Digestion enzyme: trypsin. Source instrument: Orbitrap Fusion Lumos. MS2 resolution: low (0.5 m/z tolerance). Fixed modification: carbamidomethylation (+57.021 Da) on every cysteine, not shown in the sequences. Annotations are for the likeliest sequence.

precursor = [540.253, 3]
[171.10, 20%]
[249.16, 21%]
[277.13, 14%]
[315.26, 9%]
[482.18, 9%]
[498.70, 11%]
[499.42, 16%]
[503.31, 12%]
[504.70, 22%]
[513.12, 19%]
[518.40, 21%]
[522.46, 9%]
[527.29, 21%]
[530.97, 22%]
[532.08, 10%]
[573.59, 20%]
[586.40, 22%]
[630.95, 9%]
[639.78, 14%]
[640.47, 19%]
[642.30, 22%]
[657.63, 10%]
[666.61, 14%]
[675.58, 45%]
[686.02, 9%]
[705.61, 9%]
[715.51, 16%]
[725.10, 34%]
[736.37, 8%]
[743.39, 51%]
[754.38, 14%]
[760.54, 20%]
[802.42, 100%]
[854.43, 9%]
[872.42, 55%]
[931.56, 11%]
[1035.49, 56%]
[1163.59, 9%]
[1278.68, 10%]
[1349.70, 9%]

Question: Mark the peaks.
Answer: 527.29 [y5], 642.30 [y6], 743.39 [y7], 872.42 [y8], 1035.49 [y9], 518.40 [y9^2], 1163.59 [y10], 1278.68 [y11], 639.78 [y11^2], 1349.70 [y12], 675.58 [y12^2], 725.10 [y13^2], 760.54 [y14^2], 171.10 [b2], 854.43 [y8-18], 630.95 [y11-18^2]

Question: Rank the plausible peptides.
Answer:
1. VAVADQYETDSGHAR, probability 99%